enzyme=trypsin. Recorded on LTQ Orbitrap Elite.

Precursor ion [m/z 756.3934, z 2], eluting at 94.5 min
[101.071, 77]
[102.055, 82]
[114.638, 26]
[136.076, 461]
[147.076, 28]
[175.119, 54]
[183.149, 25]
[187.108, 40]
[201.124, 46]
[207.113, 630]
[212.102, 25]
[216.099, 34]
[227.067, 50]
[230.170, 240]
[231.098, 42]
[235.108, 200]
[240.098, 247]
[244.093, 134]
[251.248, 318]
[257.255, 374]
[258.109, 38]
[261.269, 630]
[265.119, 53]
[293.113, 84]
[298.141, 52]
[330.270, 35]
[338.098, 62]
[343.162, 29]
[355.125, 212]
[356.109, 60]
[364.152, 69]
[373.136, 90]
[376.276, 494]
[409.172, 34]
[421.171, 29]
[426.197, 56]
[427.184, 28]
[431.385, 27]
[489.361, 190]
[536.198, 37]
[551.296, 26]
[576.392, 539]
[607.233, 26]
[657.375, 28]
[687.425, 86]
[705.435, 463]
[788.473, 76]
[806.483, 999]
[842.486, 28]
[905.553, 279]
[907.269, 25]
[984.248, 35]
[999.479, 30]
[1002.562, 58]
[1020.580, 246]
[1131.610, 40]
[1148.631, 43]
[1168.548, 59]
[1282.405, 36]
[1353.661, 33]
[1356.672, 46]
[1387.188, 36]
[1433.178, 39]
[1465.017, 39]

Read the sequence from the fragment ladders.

With a charge of 2+, the precursor at m/z 756.3934 amounts to 1510.772 Da as a neutral molecule.

With water plus a proton (19.018) as the starting point, the y ladder from the C-terminus reads:
y1 376.276: +357.258 = K(+229.16)
y2 489.361: +113.085 = L/I
y3 576.392: +87.031 = S
y4 705.435: +129.043 = E
y5 806.483: +101.048 = T
y6 905.553: +99.070 = V
y7 1020.580: +115.027 = D
y8 1148.631: +128.051 = Q
What is left from the last y ion to MH+: 363.15 = an unread stretch

Reading from the N-terminal end, the b series starts at a proton (1.007):
b2 235.108: +234.101 = tentatively A + Y, or F + S, or H + P, order unknown
b3 364.152: +129.044 = E
b5 607.233: +243.081 = tentatively D + Q, or E + N, or G + W, order unknown

What the steps support is <gap 234.101>EQDVTESLK(+229.16); they leave the rest open. Mass does not tell L from I, so L stands for either.

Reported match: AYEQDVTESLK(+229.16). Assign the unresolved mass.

- AY: calculated 234.100, observed 234.101
Peptide mass: 1510.772 Da (calculated).

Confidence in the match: secure
Identified fragments: 101.071: Q immonium, 102.055: E immonium, 136.076: Y immonium, 201.124: internal VT, 207.113: a2, 216.099: internal QD-CO, 230.170: cleaved tag, 231.098: internal TE, 235.108: b2, 240.098: internal EQ-H2O, 244.093: internal QD, 258.109: internal EQ, 265.119: internal YE-CO, 293.113: internal YE, 343.162: internal QDV, 355.125: internal EQD-H2O, 364.152: b3, 373.136: internal EQD, 376.276: y1, 421.171: internal YEQ, 489.361: y2, 536.198: internal YEQD, 576.392: y3, 607.233: b5, 687.425: y4-H2O, 705.435: y4, 788.473: y5-H2O, 806.483: y5, 905.553: y6, 1002.562: y7-H2O, 1020.580: y7, 1131.610: y8-NH3, 1148.631: y8